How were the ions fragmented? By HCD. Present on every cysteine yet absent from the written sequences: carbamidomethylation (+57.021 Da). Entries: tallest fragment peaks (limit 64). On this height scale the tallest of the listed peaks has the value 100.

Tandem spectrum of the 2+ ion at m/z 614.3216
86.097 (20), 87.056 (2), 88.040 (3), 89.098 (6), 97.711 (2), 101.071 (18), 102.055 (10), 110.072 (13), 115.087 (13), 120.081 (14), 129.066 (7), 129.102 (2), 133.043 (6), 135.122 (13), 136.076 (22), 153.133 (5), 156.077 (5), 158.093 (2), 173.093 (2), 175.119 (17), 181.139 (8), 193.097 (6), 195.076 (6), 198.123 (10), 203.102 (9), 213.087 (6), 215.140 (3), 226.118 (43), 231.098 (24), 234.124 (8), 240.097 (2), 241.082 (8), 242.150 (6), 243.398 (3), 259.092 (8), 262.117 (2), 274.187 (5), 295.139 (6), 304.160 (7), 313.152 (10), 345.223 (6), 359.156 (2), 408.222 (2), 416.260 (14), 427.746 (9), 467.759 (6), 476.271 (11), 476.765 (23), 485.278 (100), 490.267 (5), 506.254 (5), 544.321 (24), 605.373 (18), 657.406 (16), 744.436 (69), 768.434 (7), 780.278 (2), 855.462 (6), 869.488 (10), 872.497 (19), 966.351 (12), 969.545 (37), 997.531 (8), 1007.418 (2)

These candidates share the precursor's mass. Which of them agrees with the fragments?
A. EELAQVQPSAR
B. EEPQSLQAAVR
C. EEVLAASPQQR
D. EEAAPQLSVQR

(B)
Matches (b and y ions) = 4 for A, 11 for B, 4 for C and 4 for D.

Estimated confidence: 0.99
Annotation: 86.097 L/I immonium, 101.071 Q immonium, 102.055 a1+, 158.093 y1-NH3+, 175.119 y1+, 198.123 internal PQ-CO, 226.118 internal PQ, 231.098 a2+, 241.082 b2-H2O+, 242.150 internal LQ, 259.092 b2+, 274.187 y2+, 295.139 internal PQS-H2O, 313.152 internal PQS, 345.223 y3+, 416.260 y4+, 427.746 y8-H2O++, 476.271 y9-H2O++, 476.765 y9-NH3++, 485.278 y9++, 544.321 y5+, 657.406 y6+, 744.436 y7+, 855.462 y8-NH3+, 872.497 y8+, 969.545 y9+